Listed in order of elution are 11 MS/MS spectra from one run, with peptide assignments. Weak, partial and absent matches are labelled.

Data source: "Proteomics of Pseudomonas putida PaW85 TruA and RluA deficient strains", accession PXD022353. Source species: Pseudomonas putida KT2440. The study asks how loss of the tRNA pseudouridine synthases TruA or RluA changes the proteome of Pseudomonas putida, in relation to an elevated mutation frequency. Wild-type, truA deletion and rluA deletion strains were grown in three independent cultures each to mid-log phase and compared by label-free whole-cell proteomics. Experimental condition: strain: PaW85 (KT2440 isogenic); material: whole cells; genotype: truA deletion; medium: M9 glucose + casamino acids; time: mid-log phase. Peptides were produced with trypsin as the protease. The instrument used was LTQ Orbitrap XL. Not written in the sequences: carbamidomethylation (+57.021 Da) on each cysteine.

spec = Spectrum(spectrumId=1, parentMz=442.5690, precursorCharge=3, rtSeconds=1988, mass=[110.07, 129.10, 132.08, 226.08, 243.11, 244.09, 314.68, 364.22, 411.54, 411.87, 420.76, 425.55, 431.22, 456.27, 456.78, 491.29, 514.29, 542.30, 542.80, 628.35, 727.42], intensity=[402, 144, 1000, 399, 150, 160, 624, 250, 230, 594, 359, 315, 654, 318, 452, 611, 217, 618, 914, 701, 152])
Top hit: NQGDALVHSTRK (0.99)
Calculated monoisotopic mass: 1324.6848 Da | Taxon: Pseudomonas putida
Fragment matches: 110.07 -> imm(H), 129.10 -> y1-18, 226.08 -> b2-17, 243.11 -> b2, 244.09 -> int(GDA), 314.68 -> y5(2+), 364.22 -> y6(2+), 420.76 -> y7(2+), 456.27 -> y8(2+), 491.29 -> y4, 542.30 -> y10(2+), 628.35 -> y5, 727.42 -> y6

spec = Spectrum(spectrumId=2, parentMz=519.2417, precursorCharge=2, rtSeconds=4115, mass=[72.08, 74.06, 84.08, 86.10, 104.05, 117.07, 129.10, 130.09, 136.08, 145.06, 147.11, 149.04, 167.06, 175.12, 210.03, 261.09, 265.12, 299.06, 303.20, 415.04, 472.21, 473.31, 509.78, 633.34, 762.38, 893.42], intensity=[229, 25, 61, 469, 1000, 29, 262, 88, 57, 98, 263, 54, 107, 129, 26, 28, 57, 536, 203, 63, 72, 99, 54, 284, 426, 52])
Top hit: SGMECGIGVK (0.98)
Calculated monoisotopic mass: 1036.4682 Da | Taxon: Pseudomonas putida
Fragment matches: 72.08 -> imm(V), 84.08 -> imm(K-17), 86.10 -> imm(L/I), 104.05 -> imm(M), 117.07 -> a2, 129.10 -> y1-18, 130.09 -> y1-17, 145.06 -> b2, 147.11 -> y1, 261.09 -> int(ME), 303.20 -> y3, 473.31 -> y5, 633.34 -> y6, 762.38 -> y7, 893.42 -> y8

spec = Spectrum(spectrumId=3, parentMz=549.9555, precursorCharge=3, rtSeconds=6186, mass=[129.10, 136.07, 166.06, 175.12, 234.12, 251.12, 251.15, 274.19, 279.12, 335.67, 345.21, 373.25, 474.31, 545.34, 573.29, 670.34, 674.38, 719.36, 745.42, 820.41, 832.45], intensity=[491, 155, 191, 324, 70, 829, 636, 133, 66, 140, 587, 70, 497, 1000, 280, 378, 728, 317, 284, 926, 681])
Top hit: LKQMSPMSAEATVVR (0.99)
Calculated monoisotopic mass: 1646.8484 Da | Taxon: Pseudomonas putida
Fragment matches: 175.12 -> y1, 251.15 -> b4(2+), 274.19 -> y2, 373.25 -> y3, 474.31 -> y4, 545.34 -> y5, 674.38 -> y6, 745.42 -> y7, 832.45 -> y8

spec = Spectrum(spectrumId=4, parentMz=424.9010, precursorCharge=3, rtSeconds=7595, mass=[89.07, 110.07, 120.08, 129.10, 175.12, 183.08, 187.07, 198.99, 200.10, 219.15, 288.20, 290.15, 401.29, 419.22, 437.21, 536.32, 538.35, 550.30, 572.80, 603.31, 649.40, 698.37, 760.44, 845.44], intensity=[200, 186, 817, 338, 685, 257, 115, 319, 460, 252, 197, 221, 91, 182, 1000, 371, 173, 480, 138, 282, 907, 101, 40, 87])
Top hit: KADLFCHLLR (0.99)
Calculated monoisotopic mass: 1271.6809 Da | Taxon: Pseudomonas putida
Fragment matches: 110.07 -> imm(H), 120.08 -> imm(F), 175.12 -> y1, 288.20 -> y2, 401.29 -> y3, 419.22 -> prec-17(3+), 538.35 -> y4, 572.80 -> y9(2+), 698.37 -> y5, 845.44 -> y6

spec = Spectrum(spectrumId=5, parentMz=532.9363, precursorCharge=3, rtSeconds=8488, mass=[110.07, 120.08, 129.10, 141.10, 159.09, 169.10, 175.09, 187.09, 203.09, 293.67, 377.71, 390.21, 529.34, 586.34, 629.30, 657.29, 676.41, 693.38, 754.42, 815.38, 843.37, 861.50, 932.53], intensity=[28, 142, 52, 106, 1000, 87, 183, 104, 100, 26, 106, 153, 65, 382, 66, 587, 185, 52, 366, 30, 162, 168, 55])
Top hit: QRDDAAWPAPVWGK (0.90)
Calculated monoisotopic mass: 1595.7845 Da | Taxon: Pseudomonas putida
Fragment matches: 129.10 -> y1-18, 141.10 -> int(PA-28), 159.09 -> imm(W), 169.10 -> int(PA), 377.71 -> y7(2+), 390.21 -> y3, 586.34 -> y5, 629.30 -> a6, 657.29 -> b6, 754.42 -> y7, 815.38 -> a7, 843.37 -> b7

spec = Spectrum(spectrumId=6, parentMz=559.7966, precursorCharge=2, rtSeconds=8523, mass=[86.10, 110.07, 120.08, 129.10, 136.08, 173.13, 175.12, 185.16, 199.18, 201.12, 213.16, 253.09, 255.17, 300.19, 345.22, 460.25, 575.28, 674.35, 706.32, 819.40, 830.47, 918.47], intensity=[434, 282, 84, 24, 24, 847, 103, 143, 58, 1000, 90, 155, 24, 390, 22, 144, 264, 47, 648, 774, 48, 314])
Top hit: SLVLMDEVGR (0.99)
Calculated monoisotopic mass: 1117.5801 Da | Taxon: Pseudomonas putida
Fragment matches: 86.10 -> imm(L/I), 173.13 -> a2, 175.12 -> y1, 185.16 -> int(LV-28), 201.12 -> b2, 213.16 -> int(LV), 300.19 -> b3, 460.25 -> y4, 575.28 -> y5, 706.32 -> y6, 819.40 -> y7, 918.47 -> y8

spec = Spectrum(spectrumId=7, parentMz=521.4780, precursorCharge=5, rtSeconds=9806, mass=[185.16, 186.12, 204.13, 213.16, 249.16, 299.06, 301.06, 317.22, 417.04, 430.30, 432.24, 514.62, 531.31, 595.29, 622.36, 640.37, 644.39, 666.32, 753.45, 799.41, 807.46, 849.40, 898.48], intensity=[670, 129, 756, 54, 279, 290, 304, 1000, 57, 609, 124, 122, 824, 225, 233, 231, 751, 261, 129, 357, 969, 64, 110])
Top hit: VIASNRHDIKEPWFTDTYLLGK (0.60); else another sequence or form (0.40)
Fragment matches: 185.16 -> a2, 186.12 -> y2-18, 204.13 -> y2, 213.16 -> b2, 317.22 -> y3, 430.30 -> y4, 799.41 -> y13(2+)

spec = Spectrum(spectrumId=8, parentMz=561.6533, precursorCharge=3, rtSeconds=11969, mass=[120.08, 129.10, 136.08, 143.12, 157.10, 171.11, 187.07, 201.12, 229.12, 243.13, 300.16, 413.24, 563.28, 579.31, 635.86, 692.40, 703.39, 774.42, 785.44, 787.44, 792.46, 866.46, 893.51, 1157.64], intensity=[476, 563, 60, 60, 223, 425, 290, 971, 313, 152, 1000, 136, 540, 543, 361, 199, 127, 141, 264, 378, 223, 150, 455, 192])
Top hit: LGELIADAIQEVQRK (0.90)
Calculated monoisotopic mass: 1681.9363 Da | Taxon: Pseudomonas putida
Fragment matches: 129.10 -> y1-18, 143.12 -> a2, 171.11 -> b2, 187.07 -> int(GE), 201.12 -> int(EV-28), 229.12 -> int(EV), 243.13 -> int(EL), 300.16 -> b3, 413.24 -> b4, 579.31 -> y10(2+), 635.86 -> y11(2+), 692.40 -> y12(2+), 785.44 -> y14(2+), 787.44 -> y6, 1157.64 -> y10

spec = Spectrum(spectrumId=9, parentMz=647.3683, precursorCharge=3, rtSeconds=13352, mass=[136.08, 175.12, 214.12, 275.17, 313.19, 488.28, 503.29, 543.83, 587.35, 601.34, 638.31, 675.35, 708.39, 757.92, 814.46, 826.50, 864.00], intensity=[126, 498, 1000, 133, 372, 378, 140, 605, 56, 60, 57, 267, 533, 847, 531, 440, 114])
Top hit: VNVLVVDDAPFIRDLVR (0.90)
Calculated monoisotopic mass: 1939.0891 Da | Taxon: Pseudomonas putida
Fragment matches: 175.12 -> y1, 214.12 -> b2, 313.19 -> b3, 543.83 -> y9(2+), 601.34 -> y10(2+), 708.39 -> y12(2+), 757.92 -> y13(2+), 814.46 -> y14(2+), 864.00 -> y15(2+)

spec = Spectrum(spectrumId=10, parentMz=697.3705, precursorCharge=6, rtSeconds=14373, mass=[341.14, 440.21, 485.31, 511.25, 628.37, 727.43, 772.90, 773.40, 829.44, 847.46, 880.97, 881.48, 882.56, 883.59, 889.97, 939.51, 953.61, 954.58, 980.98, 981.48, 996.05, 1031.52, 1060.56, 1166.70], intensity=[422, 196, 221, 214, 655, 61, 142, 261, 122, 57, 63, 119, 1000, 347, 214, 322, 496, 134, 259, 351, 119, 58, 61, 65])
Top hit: IAALFRGEQLLHPSGSTVLEVGDMLCVIGHEHNLPALGK (0.60); else another sequence or form (0.40)
Fragment matches: 485.31 -> y5, 772.90 -> y14(2+), 773.40 -> y14(2+) 13C, 829.44 -> y15(2+), 880.97 -> b17-18(2+), 881.48 -> b17-18(2+) 13C, 889.97 -> b17(2+), 939.51 -> b18(2+), 980.98 -> y18(2+), 981.48 -> y18(2+) 13C, 996.05 -> b19(2+), 1060.56 -> b20(2+)

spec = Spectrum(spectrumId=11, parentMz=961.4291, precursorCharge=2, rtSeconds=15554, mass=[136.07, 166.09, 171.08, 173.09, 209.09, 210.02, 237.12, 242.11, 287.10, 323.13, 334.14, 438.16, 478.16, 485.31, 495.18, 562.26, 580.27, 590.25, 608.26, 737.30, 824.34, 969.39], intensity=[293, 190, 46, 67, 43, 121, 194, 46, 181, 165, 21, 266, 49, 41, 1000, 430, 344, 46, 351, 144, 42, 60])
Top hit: (-17.03)-QPNDGIESYSLFYSTAF (0.99)
Calculated monoisotopic mass: 1920.8418 Da | Taxon: Pseudomonas putida
Fragment matches: 136.07 -> imm(Y), 166.09 -> y1, 173.09 -> int(TA), 209.09 -> b2, 237.12 -> y2, 287.10 -> int(NDG), 323.13 -> b3, 438.16 -> b4, 478.16 -> b5-17, 495.18 -> b5, 580.27 -> a6, 590.25 -> b6-18, 608.26 -> b6, 737.30 -> b7, 824.34 -> b8, 969.39 -> b9-18